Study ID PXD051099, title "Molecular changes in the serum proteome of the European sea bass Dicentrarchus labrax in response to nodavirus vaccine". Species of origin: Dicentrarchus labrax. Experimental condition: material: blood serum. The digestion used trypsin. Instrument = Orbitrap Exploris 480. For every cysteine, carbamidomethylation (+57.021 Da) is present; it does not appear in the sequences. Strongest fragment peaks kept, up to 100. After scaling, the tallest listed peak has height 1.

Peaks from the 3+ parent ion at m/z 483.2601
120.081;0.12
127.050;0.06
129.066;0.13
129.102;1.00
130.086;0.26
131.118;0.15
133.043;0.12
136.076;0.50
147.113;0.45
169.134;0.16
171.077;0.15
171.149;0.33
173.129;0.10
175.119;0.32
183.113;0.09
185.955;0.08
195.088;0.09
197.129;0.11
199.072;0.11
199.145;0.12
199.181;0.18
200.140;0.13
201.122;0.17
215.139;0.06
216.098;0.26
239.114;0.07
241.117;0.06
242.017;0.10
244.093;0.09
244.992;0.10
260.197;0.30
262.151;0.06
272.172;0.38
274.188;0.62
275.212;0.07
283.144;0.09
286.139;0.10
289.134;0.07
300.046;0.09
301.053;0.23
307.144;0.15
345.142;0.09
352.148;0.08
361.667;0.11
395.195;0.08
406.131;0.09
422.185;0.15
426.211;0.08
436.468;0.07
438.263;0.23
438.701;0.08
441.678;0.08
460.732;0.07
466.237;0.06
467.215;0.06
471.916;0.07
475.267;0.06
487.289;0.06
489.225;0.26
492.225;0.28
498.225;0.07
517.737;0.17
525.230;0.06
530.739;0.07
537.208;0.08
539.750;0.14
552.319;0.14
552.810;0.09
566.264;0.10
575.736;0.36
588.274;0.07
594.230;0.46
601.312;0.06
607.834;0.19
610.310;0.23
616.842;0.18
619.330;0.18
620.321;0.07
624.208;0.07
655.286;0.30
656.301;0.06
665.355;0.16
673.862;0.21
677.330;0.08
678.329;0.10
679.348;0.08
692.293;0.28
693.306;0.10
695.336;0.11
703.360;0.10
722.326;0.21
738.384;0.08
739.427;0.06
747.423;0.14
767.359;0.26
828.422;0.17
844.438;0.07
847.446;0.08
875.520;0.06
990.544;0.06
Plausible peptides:
#1 TNELDKKTEELK: firm, 99%
Modified residues: none
Molecular formula: C61H106N16O24
Calculated mass: 1446.7566 Da
Mass error: +1.3 ppm
Bond coverage: 9 of 11
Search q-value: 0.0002
Protein: B30.2/SPRY domain-containing protein (si:ch211-14a17.10, A0A8P4GA14)
Protein's organism: Dicentrarchus labrax
Fragment matches: 129.102 is y_1-H2O | 130.086 is y_1-NH3 | 147.113 is y_1 | 199.072 is b_2-NH3 | 216.098 is b_2 | 260.197 is y_2 | 345.142 is b_3 | 438.263 is y_7^2+ | 552.319 is y_9^2+ | 607.834 is y_10-H2O^2+ | 616.842 is y_10^2+ | 619.330 is y_5 | 665.355 is y_11-NH3^2+ | 673.862 is y_11^2+ | 747.423 is y_6 | 875.520 is y_7 | 990.544 is y_8